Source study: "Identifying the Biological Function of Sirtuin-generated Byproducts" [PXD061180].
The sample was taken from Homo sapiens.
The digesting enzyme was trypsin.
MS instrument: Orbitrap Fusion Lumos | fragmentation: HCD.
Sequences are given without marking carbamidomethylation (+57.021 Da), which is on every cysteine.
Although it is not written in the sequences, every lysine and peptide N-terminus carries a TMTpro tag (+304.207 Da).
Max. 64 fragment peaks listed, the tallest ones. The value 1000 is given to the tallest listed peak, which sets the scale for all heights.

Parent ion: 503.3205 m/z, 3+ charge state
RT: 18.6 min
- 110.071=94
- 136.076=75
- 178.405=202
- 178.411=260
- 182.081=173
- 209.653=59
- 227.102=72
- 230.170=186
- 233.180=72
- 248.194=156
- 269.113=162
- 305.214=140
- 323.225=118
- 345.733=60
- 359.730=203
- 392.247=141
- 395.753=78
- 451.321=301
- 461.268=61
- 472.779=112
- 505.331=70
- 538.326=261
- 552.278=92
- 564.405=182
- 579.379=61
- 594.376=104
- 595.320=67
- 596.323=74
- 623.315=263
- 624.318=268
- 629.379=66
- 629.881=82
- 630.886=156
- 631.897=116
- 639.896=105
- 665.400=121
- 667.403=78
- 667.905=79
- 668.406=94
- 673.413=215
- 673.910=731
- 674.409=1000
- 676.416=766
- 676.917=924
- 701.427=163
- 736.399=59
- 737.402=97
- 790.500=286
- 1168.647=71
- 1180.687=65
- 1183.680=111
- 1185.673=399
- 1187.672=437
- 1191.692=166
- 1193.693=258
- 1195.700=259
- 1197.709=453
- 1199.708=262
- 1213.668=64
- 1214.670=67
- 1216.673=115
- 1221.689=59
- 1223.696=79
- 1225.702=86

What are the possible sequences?
  SIGRPELK: confident, 98%

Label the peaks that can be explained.
whole tag (305.214); b4++ (359.730); b1+ (392.247); y4++ (395.753); y1+ (451.321); b6++ (472.779); b2+ (505.331); y2+ (564.405); y3-NH3+ (676.416); b4-NH3+ (701.427); y4+ (790.500)

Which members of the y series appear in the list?
y1, y2 and y4.

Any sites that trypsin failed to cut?
None were missed.